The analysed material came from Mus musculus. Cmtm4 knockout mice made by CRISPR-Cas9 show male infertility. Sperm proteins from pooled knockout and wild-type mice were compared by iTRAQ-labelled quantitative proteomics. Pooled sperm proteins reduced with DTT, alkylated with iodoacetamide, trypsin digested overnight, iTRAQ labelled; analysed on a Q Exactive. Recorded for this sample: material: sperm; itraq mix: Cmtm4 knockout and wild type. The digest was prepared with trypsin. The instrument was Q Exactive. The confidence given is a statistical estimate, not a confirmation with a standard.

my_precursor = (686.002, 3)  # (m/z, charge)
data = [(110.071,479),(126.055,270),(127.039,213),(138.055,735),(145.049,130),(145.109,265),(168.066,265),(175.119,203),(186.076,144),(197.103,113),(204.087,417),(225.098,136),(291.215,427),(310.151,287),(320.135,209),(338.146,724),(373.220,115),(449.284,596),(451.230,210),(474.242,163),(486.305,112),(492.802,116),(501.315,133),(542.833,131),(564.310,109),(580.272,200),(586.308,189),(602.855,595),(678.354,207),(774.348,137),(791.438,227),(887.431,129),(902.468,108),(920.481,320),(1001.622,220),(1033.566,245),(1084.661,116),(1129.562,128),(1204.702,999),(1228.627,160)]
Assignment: [iTRAQ4plex]-DLSTALPSGQVC[Carbamidomethyl]HDQQR
Conf.: toss-up, 60%
Also possible: another sequence or form, toss-up, 40%
Measured neutral mass: 2054.984 Da
Marked peaks:
y1	175.119
b2	373.220
Imm-H	110.071
cleaved tag	145.109